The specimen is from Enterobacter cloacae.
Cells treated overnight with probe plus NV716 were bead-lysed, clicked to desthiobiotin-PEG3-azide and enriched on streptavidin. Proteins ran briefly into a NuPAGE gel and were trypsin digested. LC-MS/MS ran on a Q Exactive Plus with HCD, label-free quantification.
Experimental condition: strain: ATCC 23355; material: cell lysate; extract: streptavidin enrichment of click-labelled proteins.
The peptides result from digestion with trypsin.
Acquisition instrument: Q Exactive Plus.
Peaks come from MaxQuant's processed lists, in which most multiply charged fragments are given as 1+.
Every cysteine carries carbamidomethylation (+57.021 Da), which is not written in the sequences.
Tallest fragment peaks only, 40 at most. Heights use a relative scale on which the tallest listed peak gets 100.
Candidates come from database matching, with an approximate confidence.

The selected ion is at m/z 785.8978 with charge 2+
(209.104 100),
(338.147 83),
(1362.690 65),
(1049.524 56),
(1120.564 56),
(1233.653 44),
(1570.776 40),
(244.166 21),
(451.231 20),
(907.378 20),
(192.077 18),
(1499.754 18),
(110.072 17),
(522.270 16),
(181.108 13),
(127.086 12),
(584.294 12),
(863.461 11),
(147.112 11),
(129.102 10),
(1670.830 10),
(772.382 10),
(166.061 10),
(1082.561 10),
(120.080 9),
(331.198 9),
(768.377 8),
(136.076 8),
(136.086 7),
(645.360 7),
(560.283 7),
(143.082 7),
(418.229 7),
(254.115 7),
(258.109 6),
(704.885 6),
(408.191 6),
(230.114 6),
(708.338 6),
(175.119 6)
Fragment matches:
110.072  imm H
120.080  imm F
129.102  y(1)-H2O
147.112  y(1)
181.108  a(2)
209.104  b(2)
244.166  y(2)
258.109  int(AGE)
331.198  y(3)
338.147  b(3)
418.229  y(4)
451.231  b(4)
522.270  b(5)
645.360  y(6)
708.338  b(7)
863.461  y(8)
1049.524  y(10)
1120.564  y(11)
1233.653  y(12)
1362.690  y(13)
1499.754  y(14)
Best candidate: AHELAGEAFNLSSPK
Match probability: 99%
Mods: none; Formula: C69H107N19O23; Calculated mass: 1569.7787 Da; Backbone bonds with an ion: 11 of 14; Protein's organism: Enterobacter cloacae; Measured neutral mass: 1569.781 Da; Order not fixed by the main ion series: G6-E7, A8-F9, N10-L11